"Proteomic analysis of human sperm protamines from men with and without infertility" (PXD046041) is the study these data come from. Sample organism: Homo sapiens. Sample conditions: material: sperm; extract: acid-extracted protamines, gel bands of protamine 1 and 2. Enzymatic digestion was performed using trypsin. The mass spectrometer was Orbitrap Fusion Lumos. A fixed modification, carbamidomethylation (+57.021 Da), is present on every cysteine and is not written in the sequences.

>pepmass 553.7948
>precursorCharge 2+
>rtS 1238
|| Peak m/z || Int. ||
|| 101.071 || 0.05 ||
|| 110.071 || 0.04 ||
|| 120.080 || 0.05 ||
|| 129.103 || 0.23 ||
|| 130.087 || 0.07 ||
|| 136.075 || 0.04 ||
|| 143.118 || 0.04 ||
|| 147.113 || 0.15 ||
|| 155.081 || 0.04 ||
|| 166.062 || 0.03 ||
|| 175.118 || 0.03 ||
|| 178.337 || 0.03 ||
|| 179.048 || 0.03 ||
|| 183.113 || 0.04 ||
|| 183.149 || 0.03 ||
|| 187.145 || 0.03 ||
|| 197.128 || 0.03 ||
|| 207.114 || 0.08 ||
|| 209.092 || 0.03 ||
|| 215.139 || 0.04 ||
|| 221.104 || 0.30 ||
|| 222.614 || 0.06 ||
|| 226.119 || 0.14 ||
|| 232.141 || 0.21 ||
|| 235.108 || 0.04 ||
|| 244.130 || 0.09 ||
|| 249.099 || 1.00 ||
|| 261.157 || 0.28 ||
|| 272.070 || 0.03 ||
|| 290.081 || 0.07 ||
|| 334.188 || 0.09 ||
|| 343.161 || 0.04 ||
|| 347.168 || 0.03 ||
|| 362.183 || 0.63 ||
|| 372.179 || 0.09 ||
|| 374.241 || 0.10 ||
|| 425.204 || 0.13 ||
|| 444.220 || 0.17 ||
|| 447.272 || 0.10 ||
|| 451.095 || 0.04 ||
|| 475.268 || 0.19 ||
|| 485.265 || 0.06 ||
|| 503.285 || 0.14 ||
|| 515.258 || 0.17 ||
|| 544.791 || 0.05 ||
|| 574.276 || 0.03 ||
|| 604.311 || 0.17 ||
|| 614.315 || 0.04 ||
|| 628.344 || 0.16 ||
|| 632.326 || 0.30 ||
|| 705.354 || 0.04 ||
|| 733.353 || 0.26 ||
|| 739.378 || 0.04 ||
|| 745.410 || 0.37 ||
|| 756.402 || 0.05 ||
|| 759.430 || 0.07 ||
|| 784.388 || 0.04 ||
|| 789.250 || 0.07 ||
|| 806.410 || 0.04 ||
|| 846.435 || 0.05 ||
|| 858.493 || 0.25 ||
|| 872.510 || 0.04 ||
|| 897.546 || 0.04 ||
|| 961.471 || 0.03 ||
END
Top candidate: [Gln->pyro-Glu]-QHLLEEINK - almost certain, 99%
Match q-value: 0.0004; Protein: Spermatogenesis-associated protein 45 (SPATA45, Q537H7); Measured neutral mass: 1105.575 Da; Residues whose order the peaks leave open: Q1-H2
Annotation: 101.071 = imm Q | 110.071 = imm H | 129.103 = y(1)-H2O | 130.087 = y(1)-NH3 | 147.113 = y(1) | 221.104 = a(2) | 244.130 = y(2)-NH3 | 249.099 = b(2) | 261.157 = y(2) | 334.188 = a(3) | 362.183 = b(3) | 372.179 = int LEE | 374.241 = y(3) | 447.272 = a(4) | 475.268 = b(4) | 485.265 = int LLEE | 503.285 = y(4) | 544.791 = p-H2O++ | 604.311 = b(5) | 614.315 = y(5)-H2O | 632.326 = y(5) | 705.354 = a(6) | 733.353 = b(6) | 745.410 = y(6) | 846.435 = b(7) | 858.493 = y(7)